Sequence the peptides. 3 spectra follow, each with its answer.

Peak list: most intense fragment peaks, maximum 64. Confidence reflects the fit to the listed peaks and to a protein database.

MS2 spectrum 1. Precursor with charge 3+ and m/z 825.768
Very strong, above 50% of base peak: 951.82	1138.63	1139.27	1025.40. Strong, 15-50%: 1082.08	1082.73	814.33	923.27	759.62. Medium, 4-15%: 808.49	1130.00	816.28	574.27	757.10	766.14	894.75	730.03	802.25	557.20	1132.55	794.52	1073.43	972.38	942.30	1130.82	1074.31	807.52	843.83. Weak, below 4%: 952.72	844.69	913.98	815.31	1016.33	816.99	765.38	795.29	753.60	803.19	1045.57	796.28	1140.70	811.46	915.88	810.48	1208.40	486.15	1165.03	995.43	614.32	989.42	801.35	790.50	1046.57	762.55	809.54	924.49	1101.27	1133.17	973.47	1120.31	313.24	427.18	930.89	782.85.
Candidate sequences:
- AQLNFGGTVENVVIRDEFPLEK | 0.99
Protein: Ketol-acid reductoisomerase (ilvC, A0A0P0FK32); Species: Bacteroides thetaiotaomicron; Precursor neutral mass: 2474.282 Da; Order not fixed by the main ion series: A1-Q2, G7-V9, N11-D16, E17-F18, P19-K22
What each peak is:
486.15: y4
762.55: y6
730.03: y12++
794.52: y13++
923.27: y16++
951.82: y17++
1025.40: y18++
1082.08: y19++
1138.63: y20++
759.62: y20+++
313.24: b3
427.18: b4
574.27: b5
1130.00: y20-H2O++ or y20-NH3++

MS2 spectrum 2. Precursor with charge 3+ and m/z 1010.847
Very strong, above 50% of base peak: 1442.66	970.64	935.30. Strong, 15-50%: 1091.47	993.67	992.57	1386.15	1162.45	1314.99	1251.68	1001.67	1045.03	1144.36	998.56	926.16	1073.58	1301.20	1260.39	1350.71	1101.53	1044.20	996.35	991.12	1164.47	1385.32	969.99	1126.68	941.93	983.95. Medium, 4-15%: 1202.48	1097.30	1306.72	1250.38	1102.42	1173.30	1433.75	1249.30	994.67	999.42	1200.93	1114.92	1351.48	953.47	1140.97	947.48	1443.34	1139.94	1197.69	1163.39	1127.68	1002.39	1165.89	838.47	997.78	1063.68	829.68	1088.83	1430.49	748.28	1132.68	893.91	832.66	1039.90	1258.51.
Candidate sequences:
- GLSTAVGDEGGFAPNLEGTEDALNSIIAAIK | 0.90
Protein: Enolase (eno, Q89Z05); Species: Bacteroides thetaiotaomicron; Precursor neutral mass: 3029.519 Da; Order not fixed by the main ion series: G1-A5, G7-D8, E9-G11, P14-A22, L23-I26
What each peak is:
935.30: y18++
970.64: y19++
1044.20: y20++
1165.89: y23++
1251.68: y25++
1301.20: y26++
1091.47: b12
1162.45: b13
1045.03: b22++
1258.51: b26++
1314.99: b27++
1350.71: b28++
1386.15: b29++
1442.66: b30++
1073.58: b12-H2O
829.68: y16++ or y8
1101.53: b23++ or y22++
1163.39: b13 M+1

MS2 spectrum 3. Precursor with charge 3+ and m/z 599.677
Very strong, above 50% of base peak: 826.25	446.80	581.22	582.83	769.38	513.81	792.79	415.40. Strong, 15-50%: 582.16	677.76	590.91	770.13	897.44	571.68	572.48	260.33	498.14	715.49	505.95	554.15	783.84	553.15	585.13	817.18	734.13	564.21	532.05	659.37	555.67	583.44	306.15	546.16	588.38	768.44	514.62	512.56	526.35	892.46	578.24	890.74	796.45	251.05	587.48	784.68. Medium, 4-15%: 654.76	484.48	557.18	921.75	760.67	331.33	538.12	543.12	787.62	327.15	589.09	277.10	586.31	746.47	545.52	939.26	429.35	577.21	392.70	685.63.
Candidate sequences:
- NVQALEIELQSQLALK | 0.95
Protein: Keratin, type I cytoskeletal 10 (KRT10, P13645); Species: Homo sapiens; Precursor neutral mass: 1796.009 Da; Order not fixed by the main ion series: N1-V2, Q3-L5, S11-Q12
What each peak is:
260.33: y2
331.33: y3
659.37: y6
787.62: y7
571.68: y10++
792.79: y14++
526.35: b5
768.44: b7
897.44: b8
505.95: b9++
677.76: b12++
734.13: b13++
769.38: b14++
826.25: b15++

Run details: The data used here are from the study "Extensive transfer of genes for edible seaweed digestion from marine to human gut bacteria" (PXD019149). The sample under study is from Bacteroides thetaiotaomicron. Peptides were produced with trypsin as the protease. Setup: LTQ Orbitrap Classic, CID. MS2 resolution: low (0.5 m/z tolerance).